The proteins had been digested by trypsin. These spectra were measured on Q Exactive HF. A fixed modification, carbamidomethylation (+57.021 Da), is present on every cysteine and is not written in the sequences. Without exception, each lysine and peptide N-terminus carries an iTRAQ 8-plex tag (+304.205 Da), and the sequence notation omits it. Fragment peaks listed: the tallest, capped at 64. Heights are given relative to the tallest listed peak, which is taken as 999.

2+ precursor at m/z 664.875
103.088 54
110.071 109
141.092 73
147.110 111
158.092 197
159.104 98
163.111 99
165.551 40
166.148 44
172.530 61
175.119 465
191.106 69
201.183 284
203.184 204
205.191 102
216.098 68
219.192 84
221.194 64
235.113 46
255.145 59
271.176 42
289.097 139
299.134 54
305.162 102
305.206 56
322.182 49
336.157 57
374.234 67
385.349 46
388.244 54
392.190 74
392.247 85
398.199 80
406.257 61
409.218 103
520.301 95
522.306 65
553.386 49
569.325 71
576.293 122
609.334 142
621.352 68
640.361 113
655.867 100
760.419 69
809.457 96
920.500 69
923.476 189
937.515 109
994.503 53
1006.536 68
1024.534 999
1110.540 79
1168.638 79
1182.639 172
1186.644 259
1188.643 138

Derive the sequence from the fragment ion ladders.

The precursor at m/z 664.875, charge 2+, has a neutral mass of 1327.735 Da.

The y ions, taken from the C-terminus, build up from water plus a proton (19.018):
y1 175.119: +156.101 = R
y2 322.182: +147.063 = F
y3 409.218: +87.036 = S
y4 522.306: +113.088 = L/I
y5 609.334: +87.028 = S
y7 809.457: +200.123 = possibly L/I + S, or T + V (order not shown)
y8 937.515: +128.058 = Q
The gap from the last y ion to the whole peptide (MH+) is 391.23, which corresponds to S with the terminal +304.21

b ions in order from the N-terminus, measured from a proton (1.007):
b1 392.247: +391.240 = S with the terminal +304.21
b2 520.301: +128.054 = Q
b3 621.352: +101.051 = T

Joining the ladders at b 621.352 and y 609.334: 99.06 = V

Match = SQTVSLSFR, mass (calc.) = 1327.740 Da. The ladders do not distinguish L from I.

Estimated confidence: confident
Ions assigned:
mz,ion
175.119,y1
322.182,y2
409.218,y3
522.306,y4
609.334,y5
809.457,y7
937.515,y8
392.247,b1
520.301,b2
621.352,b3
158.092,y1-17
305.162,y2-17
392.190,y3-17
920.500,y8-17
655.867,precursor-18(2+)